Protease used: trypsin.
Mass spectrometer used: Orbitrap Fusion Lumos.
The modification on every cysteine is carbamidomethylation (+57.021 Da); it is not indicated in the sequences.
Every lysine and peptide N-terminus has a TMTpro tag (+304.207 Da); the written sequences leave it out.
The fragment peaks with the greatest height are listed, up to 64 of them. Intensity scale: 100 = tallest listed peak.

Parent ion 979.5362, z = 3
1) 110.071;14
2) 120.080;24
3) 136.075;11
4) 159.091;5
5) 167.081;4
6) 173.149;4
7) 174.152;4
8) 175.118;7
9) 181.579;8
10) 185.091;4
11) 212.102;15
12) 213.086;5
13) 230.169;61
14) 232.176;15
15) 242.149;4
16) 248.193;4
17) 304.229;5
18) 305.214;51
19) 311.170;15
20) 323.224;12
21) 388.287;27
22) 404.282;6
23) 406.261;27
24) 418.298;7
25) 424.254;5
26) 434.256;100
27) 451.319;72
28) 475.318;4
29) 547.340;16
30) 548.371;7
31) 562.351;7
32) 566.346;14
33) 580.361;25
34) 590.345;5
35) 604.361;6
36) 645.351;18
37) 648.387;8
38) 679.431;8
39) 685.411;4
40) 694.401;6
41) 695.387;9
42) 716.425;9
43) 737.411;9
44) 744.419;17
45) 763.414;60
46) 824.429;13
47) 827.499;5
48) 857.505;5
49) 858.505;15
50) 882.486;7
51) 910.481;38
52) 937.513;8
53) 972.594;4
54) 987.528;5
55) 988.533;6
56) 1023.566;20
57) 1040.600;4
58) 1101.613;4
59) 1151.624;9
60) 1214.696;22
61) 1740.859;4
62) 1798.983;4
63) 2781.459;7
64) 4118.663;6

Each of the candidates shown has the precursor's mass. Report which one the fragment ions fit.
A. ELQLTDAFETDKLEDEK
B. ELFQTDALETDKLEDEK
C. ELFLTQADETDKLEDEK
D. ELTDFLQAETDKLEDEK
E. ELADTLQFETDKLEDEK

ELTDFLQAETDKLEDEK (D). How many b and y ions does each candidate match? 8 for A, 9 for B, 9 for C, 13 for D and 8 for E.

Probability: 99%
Assignments: 434.256 -> b1; 451.319 -> y1; 763.414 -> b4; 305.214 -> cleaved tag; 910.481 -> b5; 406.261 -> a1; 580.361 -> y2; 120.080 -> imm. F; 1023.566 -> b6; 547.340 -> b2; 824.429 -> y4; 1151.624 -> b7; 695.387 -> y3; 648.387 -> b3; 937.513 -> y5; 882.486 -> a5; 562.351 -> y2-H2O; 685.411 -> y6++; 242.149 -> internal LQ